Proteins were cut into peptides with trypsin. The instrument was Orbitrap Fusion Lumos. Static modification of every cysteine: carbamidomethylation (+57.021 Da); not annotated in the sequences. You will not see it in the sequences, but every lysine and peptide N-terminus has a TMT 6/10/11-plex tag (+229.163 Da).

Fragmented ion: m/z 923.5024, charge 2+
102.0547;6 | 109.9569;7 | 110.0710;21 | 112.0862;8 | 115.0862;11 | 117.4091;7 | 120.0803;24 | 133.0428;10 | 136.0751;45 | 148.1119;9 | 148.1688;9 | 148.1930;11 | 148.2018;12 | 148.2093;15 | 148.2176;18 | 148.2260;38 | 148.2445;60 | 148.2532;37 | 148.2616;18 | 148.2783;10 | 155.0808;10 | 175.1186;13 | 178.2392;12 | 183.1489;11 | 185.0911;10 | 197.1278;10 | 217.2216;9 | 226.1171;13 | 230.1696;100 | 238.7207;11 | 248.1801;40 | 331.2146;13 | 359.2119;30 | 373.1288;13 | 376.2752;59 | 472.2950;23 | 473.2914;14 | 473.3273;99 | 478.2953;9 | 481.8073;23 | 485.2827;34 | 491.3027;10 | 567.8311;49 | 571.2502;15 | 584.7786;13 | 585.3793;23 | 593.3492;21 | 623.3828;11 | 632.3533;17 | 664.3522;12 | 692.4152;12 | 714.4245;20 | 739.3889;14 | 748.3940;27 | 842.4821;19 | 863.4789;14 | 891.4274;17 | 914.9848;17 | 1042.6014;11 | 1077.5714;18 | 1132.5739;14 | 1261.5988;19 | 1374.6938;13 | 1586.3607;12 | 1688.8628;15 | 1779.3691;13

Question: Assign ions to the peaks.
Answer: imm(E) at 102.0547, imm(R-NH3) at 112.0862, imm(F) at 120.0803, y1 at 175.1186, tag ion at 230.1696, a1 at 331.2146, b1 at 359.2119, b2 at 472.2950, y4 at 485.2827, b3 at 585.3793, b4 at 714.4245, b5 at 842.4821, y8 at 891.4274, prec-NH3++ at 914.9848, b7 at 1042.6014, y10 at 1132.5739, y11 at 1261.5988, y12 at 1374.6938

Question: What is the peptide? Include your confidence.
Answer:
1. ELLEQISGFDNVPR	firm, 99%

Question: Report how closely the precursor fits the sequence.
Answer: The m/z calculates to 923.4990, so the error is +3.6 ppm.

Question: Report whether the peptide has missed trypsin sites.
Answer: Zero missed sites.

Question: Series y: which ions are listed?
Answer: y1, y4, y8, y10, y11 and y12.